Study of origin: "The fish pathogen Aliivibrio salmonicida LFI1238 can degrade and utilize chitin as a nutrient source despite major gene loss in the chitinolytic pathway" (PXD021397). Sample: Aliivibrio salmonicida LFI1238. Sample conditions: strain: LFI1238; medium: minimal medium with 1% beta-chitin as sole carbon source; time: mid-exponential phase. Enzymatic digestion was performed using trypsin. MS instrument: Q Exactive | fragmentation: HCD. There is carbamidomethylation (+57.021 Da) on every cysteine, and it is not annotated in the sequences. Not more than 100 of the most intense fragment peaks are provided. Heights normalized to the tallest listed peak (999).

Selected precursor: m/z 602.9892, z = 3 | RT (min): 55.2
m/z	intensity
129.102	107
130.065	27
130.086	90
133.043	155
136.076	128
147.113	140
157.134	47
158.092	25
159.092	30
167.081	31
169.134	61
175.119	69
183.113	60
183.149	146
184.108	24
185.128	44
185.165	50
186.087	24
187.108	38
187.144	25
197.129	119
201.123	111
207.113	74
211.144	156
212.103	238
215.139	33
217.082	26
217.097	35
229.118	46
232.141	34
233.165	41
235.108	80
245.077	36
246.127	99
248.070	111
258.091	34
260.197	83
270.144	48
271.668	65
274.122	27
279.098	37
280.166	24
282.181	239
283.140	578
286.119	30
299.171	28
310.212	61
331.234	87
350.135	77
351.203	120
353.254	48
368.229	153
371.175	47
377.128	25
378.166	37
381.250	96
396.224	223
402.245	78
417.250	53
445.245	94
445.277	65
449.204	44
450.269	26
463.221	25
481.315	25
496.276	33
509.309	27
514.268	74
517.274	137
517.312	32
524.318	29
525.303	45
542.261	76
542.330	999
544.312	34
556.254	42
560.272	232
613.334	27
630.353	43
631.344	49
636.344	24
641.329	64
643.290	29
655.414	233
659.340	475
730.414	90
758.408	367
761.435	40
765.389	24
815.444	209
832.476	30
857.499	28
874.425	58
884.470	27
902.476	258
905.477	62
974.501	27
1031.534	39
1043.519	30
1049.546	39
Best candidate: VPLAYDVFSCLPNAIK, high
Molecular formula: C84H131N19O23S
Monoisotopic mass: 1805.9386 Da
Mass error: +4.0 ppm
Bonds covered: 14 of 15
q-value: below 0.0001
Measured neutral mass: 1805.946 Da
Annotated peaks: y5 (542.330); internal-PNA (283.140); b6 (659.340); b7 (758.408); y8 (902.476); internal-PLA (282.181); internal-PN (212.103); y6 (655.414); internal-PLAYD (560.272); internal-LPNA (396.224); y7 (815.444); internal-PL (211.144); immonium C(cam) (133.043); internal-PL-CO (183.149); y1 (147.113); immonium Y (136.076); b2 (197.129); internal-SC (248.070); y1-H2O (129.102); internal-CL-CO (246.127); b4 (381.250); internal-PLAY (445.245); a7 (730.414); y1-NH3 (130.086); y3 (331.234); y2 (260.197); internal-AY (235.108); internal-AYD (350.135); internal-AY-CO (207.113); y5²⁺ (271.668); y4 (445.277); b6-H2O (641.329); b8 (905.477); a2 (169.134); b3 (310.212); a6 (631.344); a4 (353.254); internal-LA-CO (157.134); internal-CLP (371.175); y5-NH3 (525.303); internal-AYDV (449.204); internal-LA (185.128); y9 (1049.546); y9-H2O (1031.534); internal-YDV (378.166); internal-YD (279.098); b5 (544.312); internal-NAI (299.171); internal-CL (274.122); b9-H2O (974.501); y8-H2O (884.470); internal-NA-CO (158.092); internal-LAYD (463.221); internal-NA (186.087); internal-PN-CO (184.108)